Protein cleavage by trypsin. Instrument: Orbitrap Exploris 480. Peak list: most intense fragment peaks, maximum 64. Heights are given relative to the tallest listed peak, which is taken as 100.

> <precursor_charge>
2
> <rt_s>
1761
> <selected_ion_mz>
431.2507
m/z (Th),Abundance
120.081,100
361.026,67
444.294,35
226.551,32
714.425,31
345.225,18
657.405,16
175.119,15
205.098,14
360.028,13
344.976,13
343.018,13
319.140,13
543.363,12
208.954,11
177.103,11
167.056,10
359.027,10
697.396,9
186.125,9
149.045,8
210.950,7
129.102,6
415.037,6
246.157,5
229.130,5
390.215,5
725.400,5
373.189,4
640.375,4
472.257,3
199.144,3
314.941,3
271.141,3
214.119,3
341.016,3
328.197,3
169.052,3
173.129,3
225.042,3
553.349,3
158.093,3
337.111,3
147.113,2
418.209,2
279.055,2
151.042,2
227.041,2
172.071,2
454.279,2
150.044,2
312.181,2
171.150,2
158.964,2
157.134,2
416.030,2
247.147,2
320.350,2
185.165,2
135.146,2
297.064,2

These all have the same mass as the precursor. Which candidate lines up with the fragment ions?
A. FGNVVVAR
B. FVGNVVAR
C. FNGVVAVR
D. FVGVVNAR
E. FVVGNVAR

Choice A (FGNVVVAR). For the b and y ions, the match counts are 10 for A, 7 for B, 7 for C, 4 for D and 5 for E.

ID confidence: very high
Peak labels:
- immonium F, 120.081
- y(1)-NH3, 158.093
- int. VV-CO, 171.150
- int. GN, 172.071
- y(1), 175.119
- a(2), 177.103
- int. NV-CO, 186.125
- int. VV, 199.144
- b(2), 205.098
- int. NV, 214.119
- y(2)-NH3, 229.130
- y(2), 246.157
- int. GNV, 271.141
- b(3), 319.140
- y(3)-NH3, 328.197
- y(3), 345.225
- a(4), 390.215
- b(4), 418.209
- y(4), 444.294
- y(5), 543.363
- y(6)-NH3, 640.375
- y(6), 657.405
- y(7)-NH3, 697.396
- y(7), 714.425